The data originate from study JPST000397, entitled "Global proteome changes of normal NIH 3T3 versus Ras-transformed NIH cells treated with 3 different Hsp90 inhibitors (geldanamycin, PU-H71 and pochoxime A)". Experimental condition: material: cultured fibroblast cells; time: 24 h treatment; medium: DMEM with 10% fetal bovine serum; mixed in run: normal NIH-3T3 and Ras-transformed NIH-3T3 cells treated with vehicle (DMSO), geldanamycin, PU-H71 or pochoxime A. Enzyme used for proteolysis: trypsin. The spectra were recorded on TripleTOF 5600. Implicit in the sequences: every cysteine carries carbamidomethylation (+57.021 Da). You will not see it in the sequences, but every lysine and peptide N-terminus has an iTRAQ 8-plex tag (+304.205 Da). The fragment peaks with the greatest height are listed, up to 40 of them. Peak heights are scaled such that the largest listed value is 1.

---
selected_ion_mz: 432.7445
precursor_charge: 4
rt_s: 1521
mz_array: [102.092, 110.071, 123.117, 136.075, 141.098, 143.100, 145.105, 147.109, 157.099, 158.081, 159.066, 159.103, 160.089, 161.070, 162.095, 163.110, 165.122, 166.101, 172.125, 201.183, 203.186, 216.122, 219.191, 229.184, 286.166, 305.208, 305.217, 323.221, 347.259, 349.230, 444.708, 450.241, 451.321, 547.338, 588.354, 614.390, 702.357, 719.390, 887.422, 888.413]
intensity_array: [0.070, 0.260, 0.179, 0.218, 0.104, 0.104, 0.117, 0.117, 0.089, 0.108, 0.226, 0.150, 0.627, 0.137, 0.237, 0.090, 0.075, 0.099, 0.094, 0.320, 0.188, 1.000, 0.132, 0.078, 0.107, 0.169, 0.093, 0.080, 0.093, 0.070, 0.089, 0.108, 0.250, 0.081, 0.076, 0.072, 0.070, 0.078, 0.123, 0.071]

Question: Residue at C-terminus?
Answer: Lysine (K).

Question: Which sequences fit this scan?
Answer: EHMGEILYK
P(correct): 99%

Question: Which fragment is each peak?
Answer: 110.07 is H immonium; 136.08 is Y immonium; 286.17 is b(2)++; 444.71 is b(5)++; 451.32 is y(1); 614.39 is y(2); 702.36 is b(3); 888.41 is b(5)

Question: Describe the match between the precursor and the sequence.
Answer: The calculated m/z is 432.7457, so the error is -2.8 ppm.

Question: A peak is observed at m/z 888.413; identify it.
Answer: At m/z 888.413 the ion is b(5), which denotes the first 5 residues (EHMGE), charge 1+.

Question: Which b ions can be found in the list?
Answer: b2, b3 and b5.